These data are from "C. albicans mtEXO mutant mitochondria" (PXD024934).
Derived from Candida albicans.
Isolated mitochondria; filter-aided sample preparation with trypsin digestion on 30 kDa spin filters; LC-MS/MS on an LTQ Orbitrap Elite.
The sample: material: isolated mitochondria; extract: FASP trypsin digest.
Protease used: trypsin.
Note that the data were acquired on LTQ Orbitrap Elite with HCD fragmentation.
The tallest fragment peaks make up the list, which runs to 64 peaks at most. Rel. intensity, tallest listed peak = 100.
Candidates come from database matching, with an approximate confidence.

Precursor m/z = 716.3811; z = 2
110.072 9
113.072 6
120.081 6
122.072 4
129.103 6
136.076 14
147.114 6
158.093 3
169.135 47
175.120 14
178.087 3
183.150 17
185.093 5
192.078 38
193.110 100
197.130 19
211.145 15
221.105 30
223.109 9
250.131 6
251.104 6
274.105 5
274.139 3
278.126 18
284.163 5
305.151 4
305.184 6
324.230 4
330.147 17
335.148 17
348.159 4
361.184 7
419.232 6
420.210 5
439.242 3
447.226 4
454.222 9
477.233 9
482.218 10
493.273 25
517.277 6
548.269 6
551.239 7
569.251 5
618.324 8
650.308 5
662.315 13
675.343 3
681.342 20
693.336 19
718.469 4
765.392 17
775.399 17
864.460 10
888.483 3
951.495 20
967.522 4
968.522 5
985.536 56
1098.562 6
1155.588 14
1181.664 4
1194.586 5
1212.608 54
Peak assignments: y1 +K at 147.114, y3 +GT at 305.184, y4 +N(deam) at 420.210, y5 +G at 477.233, y6 +A at 548.269, y7 +N at 662.315, y8 +I at 775.399, y9 +I at 888.483, y10 +P at 985.536, y10++ at 493.273, y12 +PV at 1181.664, b2 +YS at 251.104, b3 +P at 348.159, b4 +V at 447.226, y1-H2O at 129.103, y10-H2O at 967.522, b3-H2O at 330.147, a2 at 223.109, a4 at 419.232, internal-N(deam)GT at 274.105, internal-SPV at 284.163, internal-PII at 324.230, imm(Y) at 136.076, y10-H2O isotope at 968.522
Peptide: YSPVPIINAGN(deam)GTK
ID confidence: 0.98
PTMs: deamidation on N11
Formula: C64H102N16O21
Matched intensity: 29%
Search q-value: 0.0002
Source protein: Pyrimidine-specific carbamoyl phosphate synthase-aspartate carbamoyl transferase (URA2, A0A1D8PTD1)
Protein positions: 2026-2039
Protein's organism: Candida albicans
Observed mass: 1430.748 Da